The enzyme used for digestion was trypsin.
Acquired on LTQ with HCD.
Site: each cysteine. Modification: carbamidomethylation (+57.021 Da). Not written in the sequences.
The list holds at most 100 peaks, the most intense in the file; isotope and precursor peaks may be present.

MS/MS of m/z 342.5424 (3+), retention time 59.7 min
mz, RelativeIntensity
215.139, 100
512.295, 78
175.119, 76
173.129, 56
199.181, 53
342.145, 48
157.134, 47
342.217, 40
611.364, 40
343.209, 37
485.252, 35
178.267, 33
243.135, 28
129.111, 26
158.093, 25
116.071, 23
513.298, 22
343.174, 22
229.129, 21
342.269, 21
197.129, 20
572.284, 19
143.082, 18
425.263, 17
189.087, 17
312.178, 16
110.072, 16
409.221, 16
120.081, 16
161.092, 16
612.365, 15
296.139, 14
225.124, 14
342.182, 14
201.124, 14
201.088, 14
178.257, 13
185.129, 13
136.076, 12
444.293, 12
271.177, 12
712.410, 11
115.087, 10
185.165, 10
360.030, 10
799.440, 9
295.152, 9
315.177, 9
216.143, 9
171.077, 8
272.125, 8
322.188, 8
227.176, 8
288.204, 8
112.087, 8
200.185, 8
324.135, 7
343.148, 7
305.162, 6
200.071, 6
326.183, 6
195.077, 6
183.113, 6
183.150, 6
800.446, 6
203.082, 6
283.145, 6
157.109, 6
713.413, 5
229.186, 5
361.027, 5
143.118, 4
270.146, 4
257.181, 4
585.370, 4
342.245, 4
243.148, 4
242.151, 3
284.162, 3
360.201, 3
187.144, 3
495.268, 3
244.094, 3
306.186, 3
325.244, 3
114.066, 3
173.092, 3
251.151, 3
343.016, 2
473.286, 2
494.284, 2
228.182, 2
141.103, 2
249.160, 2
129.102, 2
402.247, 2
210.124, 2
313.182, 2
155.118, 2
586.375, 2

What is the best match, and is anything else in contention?
1. LISTVSLHR (prob. 99%)

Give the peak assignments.
110.072 = immonium H | 112.087 = immonium R-17 | 157.109 = y1-18 | 158.093 = y1-17 | 175.119 = y1 | 199.181 = a2 | 200.185 = a2 13C | 227.176 = b2 | 295.152 = y2-17 | 306.186 = y5^2 | 312.178 = y2 | 313.182 = y2 13C | 425.263 = y3 | 494.284 = y4-18 | 495.268 = y4-17 | 512.295 = y4 | 513.298 = y4 13C | 611.364 = y5 | 612.365 = y5 13C | 712.410 = y6 | 713.413 = y6 13C | 799.440 = y7 | 800.446 = y7 13C

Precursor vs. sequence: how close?
Calculated m/z 342.5416 implies an error of +2.4 ppm.